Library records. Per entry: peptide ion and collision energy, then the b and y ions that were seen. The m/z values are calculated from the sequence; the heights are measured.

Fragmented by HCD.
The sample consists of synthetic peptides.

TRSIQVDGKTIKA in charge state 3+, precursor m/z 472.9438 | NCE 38
218.150 | 41 y(2)
229.640 | 1 b(4)++
258.156 | 11 b(2)
280.692 | 1 y(5)++
293.669 | 10 b(5)++
309.203 | 8 y(6)++
331.234 | 7 y(3)
345.188 | 34 b(3)
366.716 | 2 y(7)++
432.282 | 17 y(4)
458.272 | 100 b(4)
543.799 | 11 b(10)++
560.377 | 2 y(5)
586.331 | 87 b(5)
617.398 | 11 y(6)
685.399 | 8 b(6)
732.425 | 22 y(7)
800.426 | 21 b(7)
831.493 | 6 y(8)
857.448 | 6 b(8)
985.543 | 4 b(9)

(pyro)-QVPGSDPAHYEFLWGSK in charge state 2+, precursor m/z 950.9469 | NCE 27
147.113 | 4 y(1)
234.145 | 6 y(2)
291.166 | 18 y(3)
477.246 | 15 y(4)
567.241 | 1 b(6)
583.785 | 5 y(9)++
590.330 | 4 y(5)
619.304 | 1 y(10)++
664.294 | 1 b(7)
667.830 | 55 y(11)++
725.344 | 7 y(12)++
737.398 | 6 y(6)
768.859 | 2 y(13)++
797.370 | 1 y(14)++
845.897 | 100 y(15)++
866.441 | 5 y(7)
872.390 | 7 b(9)
1029.504 | 12 y(8)
1035.453 | 4 b(10)
1164.496 | 5 b(11)
1166.563 | 7 y(9)
1237.600 | 2 y(10)
1311.564 | 5 b(12)
1334.653 | 15 y(11)
1424.648 | 10 b(13)
1449.680 | 2 y(12)
1593.733 | 1 y(14)
1610.727 | 4 b(14)
1667.749 | 2 b(15)

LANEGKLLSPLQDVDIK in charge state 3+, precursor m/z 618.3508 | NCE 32
147.113 | 21 y(1)
185.128 | 57 b(2)
260.197 | 59 y(2)
363.711 | 2 b(7)++
375.224 | 16 y(3)
415.735 | 1 y(7)++
464.261 | 54 y(8)++
474.292 | 21 y(4)
507.777 | 13 y(9)++
512.295 | 2 b(10)++
589.319 | 33 y(5)
613.330 | 18 b(6)
690.380 | 2 b(13)++
717.378 | 56 y(6)
726.414 | 27 b(7)
830.462 | 31 y(7)
834.962 | 3 y(15)++
839.499 | 15 b(8)
870.481 | 3 y(16)++
926.531 | 15 b(9)
927.515 | 100 y(8)
1014.547 | 68 y(9)
1023.583 | 2 b(10)
1127.631 | 28 y(10)
1136.667 | 2 b(11)
1240.715 | 20 y(11)

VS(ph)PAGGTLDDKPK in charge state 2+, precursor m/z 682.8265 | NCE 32
147.113 | 14 y(1)
244.166 | 83 y(2)
267.074 | 13 b(2)
372.261 | 25 y(3)
465.748 | 16 y(9)++
487.287 | 26 y(4)
549.793 | 85 y(11)++
602.314 | 25 y(5)
715.398 | 23 y(6)
816.446 | 18 y(7)
873.468 | 30 y(8)
930.489 | 100 y(9)
1001.526 | 68 y(10)
1098.579 | 22 y(11)

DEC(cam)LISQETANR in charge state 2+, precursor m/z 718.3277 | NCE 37
175.119 | 12 y(1)
245.077 | 18 b(2)
289.162 | 5 y(2)
360.199 | 7 y(3)
405.107 | 53 b(3)
461.247 | 17 y(4)
518.192 | 7 b(4)
590.289 | 10 y(5)
631.276 | 1 b(5)
718.348 | 14 y(6)
805.380 | 100 y(7)
918.464 | 56 y(8)
1031.548 | 19 y(9)
1191.579 | 8 y(10)

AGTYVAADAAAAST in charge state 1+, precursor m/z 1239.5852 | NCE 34
230.114 | 52 b(3)
393.177 | 88 b(4)
492.245 | 77 b(5)
563.282 | 100 b(6)
634.320 | 49 b(7)
749.346 | 58 b(8)
820.384 | 86 b(9)
891.421 | 32 b(10)
962.458 | 18 b(11)

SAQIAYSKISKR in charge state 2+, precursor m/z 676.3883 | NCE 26
159.076 | 11 b(2)
175.119 | 28 y(1)
287.135 | 67 b(3)
303.214 | 4 y(2)
390.246 | 15 y(3)
400.219 | 27 b(4)
441.264 | 3 y(7)++
471.256 | 24 b(5)
476.782 | 11 y(8)++
503.330 | 14 y(4)
533.324 | 29 y(9)++
589.332 | 7 b(11)++
597.354 | 51 y(10)++
631.425 | 13 y(5)
632.872 | 13 y(11)++
634.320 | 9 b(6)
718.457 | 44 y(6)
721.352 | 3 b(7)
849.446 | 2 b(8)
881.520 | 61 y(7)
952.557 | 100 y(8)
962.531 | 10 b(9)
1049.563 | 2 b(10)
1065.641 | 34 y(9)
1177.658 | 10 b(11)
1193.700 | 4 y(10)

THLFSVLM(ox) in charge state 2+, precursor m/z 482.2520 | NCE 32
166.053 | 100 y(1)
239.114 | 36 b(2)
279.137 | 32 y(2)
352.198 | 35 b(3)
399.729 | 3 b(7)++
499.266 | 11 b(4)
586.298 | 15 b(5)
685.367 | 15 b(6)
798.451 | 5 b(7)

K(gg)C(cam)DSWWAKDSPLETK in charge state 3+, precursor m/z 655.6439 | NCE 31
147.113 | 41 y(1)
248.160 | 100 y(2)
377.203 | 14 y(3)
403.176 | 11 b(2)
459.251 | 31 y(8)++
489.200 | 6 b(6)++
494.769 | 19 y(9)++
518.203 | 13 b(3)
587.340 | 28 y(5)
587.809 | 27 y(10)++
646.280 | 8 b(9)++
674.372 | 38 y(6)
680.848 | 8 y(11)++
689.796 | 13 b(10)++
724.364 | 33 y(12)++
781.878 | 61 y(13)++
789.399 | 76 y(7)
791.314 | 36 b(5)
794.864 | 10 b(12)++
859.386 | 25 b(13)++
861.893 | 77 y(14)++
909.909 | 11 b(14)++
917.494 | 48 y(8)
977.393 | 22 b(6)
988.531 | 51 y(9)
1048.431 | 18 b(7)
1174.610 | 8 y(10)

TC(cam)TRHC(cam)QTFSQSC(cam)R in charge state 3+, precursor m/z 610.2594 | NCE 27
408.666 | 18 b(6)++
422.182 | 18 y(3)
472.695 | 45 b(7)++
523.219 | 45 b(8)++
550.240 | 18 y(4)
587.242 | 18 y(9)++
596.753 | 18 b(9)++
637.272 | 64 y(5)
640.269 | 9 b(10)++
656.293 | 27 b(5)
784.341 | 100 y(6)
885.388 | 36 y(7)

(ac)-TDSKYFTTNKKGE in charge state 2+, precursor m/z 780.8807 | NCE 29
333.177 | 100 y(3)
346.124 | 36 b(3)
461.272 | 31 y(4)
474.219 | 22 b(4)
575.315 | 24 y(5)
608.322 | 21 y(10)++
637.283 | 49 b(5)
651.838 | 74 y(11)++
676.362 | 27 y(6)
678.843 | 80 b(11)++
707.354 | 39 b(12)++
709.352 | 24 y(12)++
777.410 | 69 y(7)
784.351 | 26 b(6)
924.479 | 87 y(8)
1087.542 | 97 y(9)
1100.490 | 11 b(9)
1228.584 | 31 b(10)

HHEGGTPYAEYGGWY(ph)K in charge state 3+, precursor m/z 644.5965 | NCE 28
147.113 | 46 y(1)
275.125 | 30 b(2)
358.659 | 11 b(7)++
440.191 | 29 b(8)++
475.709 | 12 b(9)++
518.211 | 11 b(5)
527.208 | 49 y(8)++
619.258 | 80 b(6)
657.266 | 55 y(10)++
853.328 | 82 y(6)
879.374 | 44 b(8)
950.411 | 11 b(9)
982.371 | 59 y(7)
1053.408 | 100 y(8)
1216.471 | 15 y(9)

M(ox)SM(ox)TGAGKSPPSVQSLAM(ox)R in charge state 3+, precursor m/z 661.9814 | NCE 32
175.119 | 16 y(1)
235.075 | 30 b(2)
322.154 | 5 y(2)
361.187 | 3 y(6)++
382.110 | 23 b(3)
393.191 | 15 y(3)
442.186 | 4 b(9)++
483.158 | 4 b(4)
490.712 | 4 b(10)++
502.763 | 13 y(9)++
506.276 | 14 y(4)
540.179 | 2 b(5)
551.290 | 100 y(10)++
593.308 | 50 y(5)
594.806 | 7 y(11)++
611.216 | 5 b(6)
658.853 | 2 y(12)++
668.238 | 3 b(7)
687.364 | 12 y(13)++
721.366 | 55 y(6)
722.882 | 7 y(14)++
739.834 | 2 b(15)++
751.393 | 24 y(15)++
801.917 | 25 y(16)++
820.435 | 13 y(7)
875.435 | 14 y(17)++
883.365 | 14 b(9)
907.467 | 17 y(8)
918.951 | 8 y(18)++
1004.519 | 37 y(9)
1101.572 | 36 y(10)
1188.604 | 14 y(11)